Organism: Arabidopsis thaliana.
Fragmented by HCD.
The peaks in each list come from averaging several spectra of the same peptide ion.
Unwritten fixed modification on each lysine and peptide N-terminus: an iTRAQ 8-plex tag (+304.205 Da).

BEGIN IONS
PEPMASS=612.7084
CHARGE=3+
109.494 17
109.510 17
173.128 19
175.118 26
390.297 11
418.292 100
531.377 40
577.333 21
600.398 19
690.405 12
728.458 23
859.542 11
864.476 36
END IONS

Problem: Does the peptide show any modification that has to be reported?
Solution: No.

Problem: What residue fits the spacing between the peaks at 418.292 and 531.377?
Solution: Between the peaks lies a gap of 113.085, matching leucine or isoleucine (L/I), for which the residue mass is 113.084.

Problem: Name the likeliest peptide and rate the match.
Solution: LISQIISSLTTSLR
Conf.: 99%

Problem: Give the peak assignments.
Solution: 175.118 = y(1)+; 390.297 = a(1)+; 418.292 = b(1)+; 531.377 = b(2)+; 577.333 = y(5)+; 600.398 = b(3)-H2O+; 690.405 = y(6)+; 728.458 = b(4)-H2O+; 859.542 = b(5)+; 864.476 = y(8)+